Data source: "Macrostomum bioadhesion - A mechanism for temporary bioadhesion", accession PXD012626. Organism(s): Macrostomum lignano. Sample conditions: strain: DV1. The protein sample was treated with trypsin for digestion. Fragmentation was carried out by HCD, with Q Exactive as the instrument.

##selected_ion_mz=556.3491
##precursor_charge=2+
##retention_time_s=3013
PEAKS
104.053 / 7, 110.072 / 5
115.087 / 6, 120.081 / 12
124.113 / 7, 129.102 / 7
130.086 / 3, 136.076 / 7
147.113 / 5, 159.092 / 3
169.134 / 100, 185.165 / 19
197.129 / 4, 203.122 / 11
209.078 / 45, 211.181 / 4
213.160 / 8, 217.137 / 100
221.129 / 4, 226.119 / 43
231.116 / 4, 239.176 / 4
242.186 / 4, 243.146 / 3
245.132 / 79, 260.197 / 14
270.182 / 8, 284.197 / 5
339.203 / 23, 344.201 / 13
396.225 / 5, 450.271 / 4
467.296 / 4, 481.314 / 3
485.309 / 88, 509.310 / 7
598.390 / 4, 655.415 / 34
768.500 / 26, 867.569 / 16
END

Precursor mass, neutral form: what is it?
Mass (neutral) 1110.684 Da, computed as (m/z − 1.00728) × 2.

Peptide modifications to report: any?
No, there is none to report.

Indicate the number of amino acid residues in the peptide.
The peptide has 10 residues.

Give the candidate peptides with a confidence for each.
LMVLGLPQLK
Confidence: firm

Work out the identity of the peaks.
147.113  y1
260.197  y2
485.309  y4
598.390  y5
655.415  y6
768.500  y7
867.569  y8
245.132  b2
344.201  b3
129.102  y1-H2O
130.086  y1-NH3
242.186  y2-H2O
467.296  y4-H2O
217.137  a2
185.165  VL-CO internal
203.122  MV-CO internal
213.160  VL internal
226.119  PQ internal
231.116  MV internal
270.182  VLG internal
284.197  LGL internal
339.203  LPQ internal
396.225  GLPQ internal
104.053  Imm-M